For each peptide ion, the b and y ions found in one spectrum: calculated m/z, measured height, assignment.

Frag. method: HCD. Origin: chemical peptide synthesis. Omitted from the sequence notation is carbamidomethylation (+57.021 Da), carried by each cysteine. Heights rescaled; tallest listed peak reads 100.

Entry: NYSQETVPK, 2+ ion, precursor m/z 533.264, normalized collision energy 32
    147.113:16 = y1
    244.166:100 = y2
    278.114:23 = b2
    343.234:11 = y3
    365.146:10 = b3
    444.282:10 = y4
    476.243:5 = y8 2+
    573.324:18 = y5
    622.247:1 = b5
    701.383:22 = y6
    788.415:81 = y7
    822.363:2 = b7
    951.478:4 = y8

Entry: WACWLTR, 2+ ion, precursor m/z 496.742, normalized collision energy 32
    175.119:14 = y1
    258.124:16 = b2
    276.167:19 = y2
    368.184:5 = y5 2+
    389.251:28 = y3
    418.154:10 = b3
    575.330:38 = y4
    735.361:100 = y5
    806.398:85 = y6

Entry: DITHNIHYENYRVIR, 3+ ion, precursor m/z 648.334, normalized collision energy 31
    175.119:18 = y1
    229.118:13 = b2
    330.166:3 = b3
    410.743:11 = y6 2+
    467.225:6 = b4
    556.796:15 = y8 2+
    581.268:9 = b5
    625.325:47 = y9 2+
    681.867:36 = y10 2+
    694.352:7 = b6
    738.889:100 = y11 2+
    778.866:2 = b12 2+
    807.418:45 = y12 2+
    831.411:3 = b7
    857.942:51 = y13 2+

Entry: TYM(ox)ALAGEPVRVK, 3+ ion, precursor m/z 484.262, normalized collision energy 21
    147.113:1 = y1
    246.181:1 = y2
    265.118:15 = b2
    299.705:14 = y5 2+
    364.227:1 = y6 2+
    392.737:3 = y7 2+
    402.282:1 = y3
    412.154:3 = b3
    428.256:6 = y8 2+
    483.191:3 = b4
    484.798:18 = y9 2+
    501.351:1 = y4
    520.317:24 = y10 2+
    593.834:100 = y11 2+
    596.275:3 = b5
    598.404:16 = y5
    603.303:1 = b11 2+
    667.312:2 = b6
    675.366:8 = y12 2+
    724.333:3 = b7
    727.446:1 = y6
    784.468:3 = y7
    853.376:1 = b8
    855.505:2 = y8
    968.589:1 = y9

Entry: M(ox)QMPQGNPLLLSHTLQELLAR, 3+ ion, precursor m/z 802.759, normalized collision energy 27
    175.119:1 = y1
    246.156:1 = y2
    276.101:33 = b2
    407.142:32 = b3
    472.324:1 = y4
    540.812:1 = y9 2+
    584.328:1 = y10 2+
    601.367:1 = y5
    632.253:1 = b5
    640.870:1 = y11 2+
    689.275:1 = b6
    697.412:1 = y12 2+
    729.425:1 = y6
    802.480:11 = y14 2+
    842.509:1 = y7
    859.502:2 = y15 2+
    888.012:6 = y16 2+
    943.557:4 = y8
    952.042:2 = y17 2+
    1000.568:100 = y18 2+
    1066.088:17 = y19 2+
    1080.616:3 = y9
    1130.118:1 = y20 2+
    1167.648:4 = y10
    1280.732:2 = y11
    1393.816:1 = y12
    1603.953:2 = y14

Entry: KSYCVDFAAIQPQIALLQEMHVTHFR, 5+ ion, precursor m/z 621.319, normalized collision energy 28
    175.119:6 = y1
    270.118:3 = b4 2+
    322.187:5 = y2
    377.165:9 = b6 2+
    450.700:5 = b7 2+
    459.246:4 = y3
    464.235:7 = y7 2+
    470.915:5 = y11 3+
    486.218:5 = b8 2+
    521.737:7 = b9 2+
    539.228:18 = b4
    560.294:14 = y4
    578.279:5 = b10 2+
    592.785:19 = y9 2+
    607.326:87 = y15 3+
    638.297:14 = b5
    649.327:33 = y10 2+
    650.012:7 = y16 3+
    659.362:10 = y5
    705.869:45 = y11 2+
    711.386:11 = y18 3+
    741.388:56 = y12 2+
    753.324:46 = b6
    796.421:12 = y6
    797.930:35 = y13 2+
    861.959:9 = y14 2+
    900.392:23 = b7
    910.485:100 = y15 2+
    971.429:19 = b8
    974.515:7 = y16 2+
    1042.466:24 = b9
    1184.563:6 = y9
    1283.609:9 = b11

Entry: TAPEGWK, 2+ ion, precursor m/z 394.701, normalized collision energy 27
    147.113:11 = y1
    173.092:23 = b2
    308.658:100 = y5 2+
    333.192:2 = y2
    344.177:1 = y6 2+
    390.214:17 = y3
    519.256:16 = y4
    616.309:58 = y5
    642.288:1 = b6
    687.346:2 = y6

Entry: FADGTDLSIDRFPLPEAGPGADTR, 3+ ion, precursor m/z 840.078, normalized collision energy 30
    175.119:15 = y1
    219.113:33 = b2
    276.167:100 = y2
    308.656:5 = y6 2+
    334.140:15 = b3
    485.733:60 = y10 2+
    596.286:5 = b11 2+
    607.236:7 = b6
    616.305:19 = y6
    673.326:32 = y7
    718.346:9 = b13 2+
    742.386:26 = y14 2+
    744.363:46 = y8
    799.900:22 = y15 2+
    856.442:25 = y16 2+
    873.406:17 = y9
    899.958:57 = y17 2+
    956.500:35 = y18 2+
    970.459:87 = y10
    1014.013:38 = y19 2+
    1064.521:15 = b21 2+
    1064.537:15 = y20 2+
    1093.048:34 = y21 2+
    1150.561:38 = y22 2+
    1180.596:14 = y12
    1186.080:12 = y23 2+
    1548.769:17 = b14